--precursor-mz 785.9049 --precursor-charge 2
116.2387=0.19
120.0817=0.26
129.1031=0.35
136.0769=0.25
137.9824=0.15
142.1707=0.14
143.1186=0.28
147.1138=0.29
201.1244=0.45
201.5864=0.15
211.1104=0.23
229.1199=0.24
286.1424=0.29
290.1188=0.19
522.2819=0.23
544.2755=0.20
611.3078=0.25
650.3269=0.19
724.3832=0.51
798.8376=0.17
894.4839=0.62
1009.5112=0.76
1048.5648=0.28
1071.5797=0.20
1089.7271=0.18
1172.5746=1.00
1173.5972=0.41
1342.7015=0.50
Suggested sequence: EVGLYDGILSWYR
Reliability: 0.99
Next best: none
PTMs: none
Theoretical neutral mass: 1569.7827 Da
Measured neutral mass: 1569.795 Da
Order taken from the database: E1-V2, G7-I8, S10-R13
Fragment assignments: 136.0769 immonium Y; 201.1244 a2; 211.1104 b2-H2O; 229.1199 b2; 286.1424 b3; 544.2755 b5-H2O; 611.3078 y4; 724.3832 y5; 894.4839 y7; 1009.5112 y8; 1172.5746 y9; 1342.7015 y11

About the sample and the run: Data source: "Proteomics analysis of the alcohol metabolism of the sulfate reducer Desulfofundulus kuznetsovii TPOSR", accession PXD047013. In terms of species, the sample is from Desulfofundulus sp. TPOSR. For digestion, trypsin was used. Setup: Orbitrap Exploris 480, HCD.